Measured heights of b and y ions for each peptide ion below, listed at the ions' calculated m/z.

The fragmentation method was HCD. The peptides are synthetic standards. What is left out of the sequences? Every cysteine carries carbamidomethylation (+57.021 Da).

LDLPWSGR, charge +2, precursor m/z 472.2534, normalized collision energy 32
175.1190 [30] [y1]
229.1183 [240] [b2]
232.1404 [10] [y2]
301.6559 [420] [y5++]
319.1725 [100] [y3]
358.1979 [50] [y6++]
505.2518 [240] [y4]
602.3045 [999] [y5]
715.3886 [170] [y6]
830.4155 [110] [y7]

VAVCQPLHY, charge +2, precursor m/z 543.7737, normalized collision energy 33
171.1128 [909] [b2]
182.0812 [140] [y1]
270.1812 [100] [b3]
319.1401 [629] [y2]
409.1867 [240] [y6++]
430.2119 [20] [b4]
432.2242 [50] [y3]
458.7209 [100] [y7++]
494.2395 [20] [y8++]
529.2769 [999] [y4]
558.2704 [20] [b5]
657.3355 [130] [y5]
817.3661 [809] [y6]
905.4662 [10] [b8]
916.4346 [609] [y7]
987.4717 [300] [y8]

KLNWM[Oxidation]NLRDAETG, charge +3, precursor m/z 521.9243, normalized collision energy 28
177.0870 [250] [y2]
242.1863 [20] [b2]
345.1756 [20] [b5++]
356.2292 [10] [b3]
536.7897 [20] [b8++]
542.3085 [20] [b4]
594.3032 [60] [b9++]
629.8217 [160] [b10++]
689.3439 [20] [b5]
694.3430 [999] [b11++]
744.8668 [160] [b12++]
803.3868 [20] [b6]
875.4218 [10] [y8]

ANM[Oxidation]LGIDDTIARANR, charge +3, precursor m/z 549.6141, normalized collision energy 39
175.1190 [270] [y1]
186.0873 [280] [b2]
258.6537 [10] [y4++]
289.1619 [30] [y2]
294.1722 [30] [y5++]
333.1227 [180] [b3]
350.7143 [40] [y6++]
360.1990 [100] [y3]
401.2381 [689] [y7++]
458.7516 [500] [y8++]
516.2651 [270] [y9++]
572.8071 [190] [y10++]
587.3372 [20] [y5]
601.3178 [999] [y11++]
657.8599 [400] [y12++]
731.3776 [30] [y13++]

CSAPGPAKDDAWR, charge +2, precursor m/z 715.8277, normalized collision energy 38
175.1190 [589] [y1]
248.0699 [347] [b2]
319.1071 [431] [b3]
361.1983 [63] [y2]
395.6957 [74] [y6++]
431.2143 [74] [y7++]
432.2354 [610] [y3]
479.7407 [526] [y8++]
508.2514 [589] [y9++]
547.2623 [473] [y4]
556.7778 [925] [y10++]
592.2964 [137] [y11++]
662.2892 [463] [y5]
790.3842 [379] [y6]
861.4213 [252] [y7]
958.4741 [442] [y8]
1015.4955 [558] [y9]
1112.5483 [999] [y10]
1183.5854 [105] [y11]